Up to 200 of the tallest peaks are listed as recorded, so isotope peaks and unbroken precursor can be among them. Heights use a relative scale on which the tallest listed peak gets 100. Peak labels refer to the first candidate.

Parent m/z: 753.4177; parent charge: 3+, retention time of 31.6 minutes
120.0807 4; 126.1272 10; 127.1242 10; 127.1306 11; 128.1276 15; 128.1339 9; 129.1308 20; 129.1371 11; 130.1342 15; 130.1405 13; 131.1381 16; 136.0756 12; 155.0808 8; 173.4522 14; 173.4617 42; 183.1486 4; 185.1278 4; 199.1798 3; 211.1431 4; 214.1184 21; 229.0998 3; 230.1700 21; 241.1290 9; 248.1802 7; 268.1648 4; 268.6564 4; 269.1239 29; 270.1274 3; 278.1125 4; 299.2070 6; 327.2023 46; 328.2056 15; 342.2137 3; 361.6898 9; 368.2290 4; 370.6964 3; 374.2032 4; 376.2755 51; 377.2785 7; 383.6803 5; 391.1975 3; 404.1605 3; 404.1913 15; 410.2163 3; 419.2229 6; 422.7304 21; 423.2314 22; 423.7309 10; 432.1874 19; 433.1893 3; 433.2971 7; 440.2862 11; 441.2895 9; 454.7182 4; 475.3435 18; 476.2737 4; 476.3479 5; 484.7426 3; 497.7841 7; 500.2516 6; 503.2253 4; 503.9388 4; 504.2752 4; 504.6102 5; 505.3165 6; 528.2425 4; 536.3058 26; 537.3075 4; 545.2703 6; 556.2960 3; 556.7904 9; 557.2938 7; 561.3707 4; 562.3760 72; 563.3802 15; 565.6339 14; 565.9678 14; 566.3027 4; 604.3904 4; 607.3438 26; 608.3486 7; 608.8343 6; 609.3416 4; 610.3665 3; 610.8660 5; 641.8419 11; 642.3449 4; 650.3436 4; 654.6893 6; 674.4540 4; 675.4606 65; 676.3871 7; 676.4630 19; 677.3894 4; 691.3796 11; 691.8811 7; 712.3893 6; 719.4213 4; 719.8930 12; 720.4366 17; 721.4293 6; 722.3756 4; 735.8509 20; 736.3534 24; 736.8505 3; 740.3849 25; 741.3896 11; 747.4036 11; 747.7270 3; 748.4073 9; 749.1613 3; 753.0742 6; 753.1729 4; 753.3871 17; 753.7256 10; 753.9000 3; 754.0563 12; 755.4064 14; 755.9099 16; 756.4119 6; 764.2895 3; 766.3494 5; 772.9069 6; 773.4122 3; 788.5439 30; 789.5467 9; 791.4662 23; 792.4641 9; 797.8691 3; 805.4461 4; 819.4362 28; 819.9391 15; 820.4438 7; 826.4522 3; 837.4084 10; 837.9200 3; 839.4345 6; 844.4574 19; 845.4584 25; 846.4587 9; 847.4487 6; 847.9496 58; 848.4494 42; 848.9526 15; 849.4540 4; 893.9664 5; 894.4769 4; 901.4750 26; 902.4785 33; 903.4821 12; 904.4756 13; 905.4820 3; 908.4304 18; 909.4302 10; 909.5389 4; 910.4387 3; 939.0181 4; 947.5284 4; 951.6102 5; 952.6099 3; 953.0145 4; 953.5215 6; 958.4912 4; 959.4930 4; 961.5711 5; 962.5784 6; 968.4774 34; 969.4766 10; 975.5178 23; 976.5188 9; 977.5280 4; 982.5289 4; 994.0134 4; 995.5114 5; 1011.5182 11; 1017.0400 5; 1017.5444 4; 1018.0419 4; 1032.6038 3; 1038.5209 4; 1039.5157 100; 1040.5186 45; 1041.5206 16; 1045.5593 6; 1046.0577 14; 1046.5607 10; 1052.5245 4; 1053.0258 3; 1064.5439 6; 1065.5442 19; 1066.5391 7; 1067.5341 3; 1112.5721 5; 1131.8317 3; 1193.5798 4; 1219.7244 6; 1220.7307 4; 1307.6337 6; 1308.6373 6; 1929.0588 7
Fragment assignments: 376.2755 is y_1 +K(tmt); 475.3435 is y_2 +V; 562.3760 is y_3 +S; 675.4606 is y_4 +I; 788.5439 is y_5 +L; 951.6102 is y_6 +Y; 1219.7244 is y_9 +PGN; 610.3665 is y_9^2+; 476.2737 is b_2 +(tmt)-VM(ox); 740.3849 is b_4 +YT; 968.4774 is b_6 +PM; 1039.5157 is b_7 +A; 1193.5798 is b_9 +PG; 1307.6337 is b_10 +N; 676.3871 is b_4-CH4SO; 722.3756 is b_4-H2O; 904.4756 is b_6-CH4SO; 975.5178 is b_7-CH4SO; 712.3893 is a_4; 1011.5182 is a_7; 269.1239 is int. PGN; 391.1975 is int. NYL; 432.1874 is int. PGNY; 545.2703 is int. PGNYL; 136.0756 is Imm-Y; 230.1700 is cleaved tag; 126.1272 is reporter ion; 127.1242 is reporter ion; 127.1306 is reporter ion; 128.1276 is reporter ion; 128.1339 is reporter ion; 129.1308 is reporter ion; 129.1371 is reporter ion; 130.1342 is reporter ion; 130.1405 is reporter ion; 131.1381 is reporter ion; 270.1274 is int. PGN isotope; 377.2785 is y_1 isotope; 433.1893 is int. PGNY isotope; 476.3479 is y_2 isotope; 563.3802 is y_3 isotope; 610.8660 is y_9^2+ isotope; 676.4630 is y_4 isotope; 677.3894 is b_4-CH4SO isotope; 741.3896 is b_4 isotope; 789.5467 is y_5 isotope; 905.4820 is b_6-CH4SO isotope; 952.6099 is y_6 isotope; 969.4766 is b_6 isotope; 976.5188 is b_7-CH4SO isotope; 977.5280 is b_7-CH4SO 2nd isotope; 1040.5186 is b_7 isotope; 1041.5206 is b_7 2nd isotope; 1220.7307 is y_9 isotope; 1308.6373 is b_10 isotope
Interpretation: (tmt)-VM(ox)YTPMAPGNYLISVK(tmt)
Reliability: 0.99
Monoisotopic mass: 2257.2256 Da
Intensity explained: 40%
From protein: Filamin-B (FLNB, O75369)
Protein positions: 2440-2455
Protein's organism: Homo sapiens
Precursor neutral mass: 2257.231 Da

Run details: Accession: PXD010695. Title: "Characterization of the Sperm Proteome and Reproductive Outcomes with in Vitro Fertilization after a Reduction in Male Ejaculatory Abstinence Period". Sample from Homo sapiens. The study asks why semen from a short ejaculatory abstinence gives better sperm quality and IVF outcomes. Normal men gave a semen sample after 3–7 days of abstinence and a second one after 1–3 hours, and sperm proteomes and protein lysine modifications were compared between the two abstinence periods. Sperm proteins digested with trypsin; label-free LC-MS/MS proteomics and analysis of lysine modifications (trimethyl, butyryl, propionyl, malonyl). Sample details: material: sperm from semen; clinical group: normal. The protease here was trypsin. Acquired on Orbitrap Fusion with HCD.